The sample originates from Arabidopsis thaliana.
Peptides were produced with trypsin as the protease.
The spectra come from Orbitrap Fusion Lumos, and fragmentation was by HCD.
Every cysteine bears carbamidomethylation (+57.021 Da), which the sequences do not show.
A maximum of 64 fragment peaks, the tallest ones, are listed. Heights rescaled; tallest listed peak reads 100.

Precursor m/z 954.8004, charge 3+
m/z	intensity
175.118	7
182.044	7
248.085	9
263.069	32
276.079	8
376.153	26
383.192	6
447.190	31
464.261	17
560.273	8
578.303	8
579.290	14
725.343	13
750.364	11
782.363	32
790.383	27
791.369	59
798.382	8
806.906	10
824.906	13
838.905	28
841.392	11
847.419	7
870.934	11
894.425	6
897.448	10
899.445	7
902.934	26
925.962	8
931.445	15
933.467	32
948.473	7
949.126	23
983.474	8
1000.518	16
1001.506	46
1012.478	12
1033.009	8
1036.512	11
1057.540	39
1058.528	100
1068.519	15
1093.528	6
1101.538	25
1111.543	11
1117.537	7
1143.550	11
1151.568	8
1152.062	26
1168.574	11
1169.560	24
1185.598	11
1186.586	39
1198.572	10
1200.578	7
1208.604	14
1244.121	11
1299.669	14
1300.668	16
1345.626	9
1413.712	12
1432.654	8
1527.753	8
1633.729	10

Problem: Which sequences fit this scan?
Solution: DM[Oxidation]LALTHVDVSHNNLQGPIPDN[Deamidated]AAFR
Conf.: 98%
Close rivals: none

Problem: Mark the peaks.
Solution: y1+ +R 175.118, y4+ +AAF 464.261, y5+ +N[Deamidated] 579.290, y7+ +PD 791.369, y9+ +PI 1001.506, y10+ +G 1058.528, y11+ +Q 1186.586, y12+ +L 1299.669, y13+ +N 1413.712, y14+ +N 1527.753, y17++ +VSH 925.962, y18++ +D 983.474, y19++ +V 1033.009, y20++ +H 1101.538, y21++ +T 1152.062, y22++ +L 1208.604, y23++ +A 1244.121, y24++ +L 1300.668, b2+ +DM[Oxidation] 263.069, b3+ +L 376.153, b4+ +A 447.190, b5+ +L 560.273, b7+ +TH 798.382, b8+ +V 897.448, b9+ +D 1012.478, b10+ +V 1111.543, b11+ +S 1198.572, b13++ +HN 725.343, b14++ +N 782.363, b15++ +L 838.905, b16++ +Q 902.934, b17++ +G 931.445, b19++ +PI 1036.512, y11-H2O+ 1168.574, y11-NH3+ 1169.560, y21-NH3++ 1143.550, b4-CH4SO+ 383.192, b9-CH4SO+ 948.473, b10-H2O+ 1093.528, b13-NH3+ 1432.654, b16-NH3++ 894.425, precursor-CH4SO+++ 933.467, precursor-NH3+++ 949.126

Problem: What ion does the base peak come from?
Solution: m/z 1058.528: y10+, the last 10 residues (GPIPDNAAFR), charge 1+.

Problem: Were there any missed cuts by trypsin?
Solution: Missed sites: 0.

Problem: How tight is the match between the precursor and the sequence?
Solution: The calculated value is m/z 954.7995, and the resulting error is +1.0 ppm.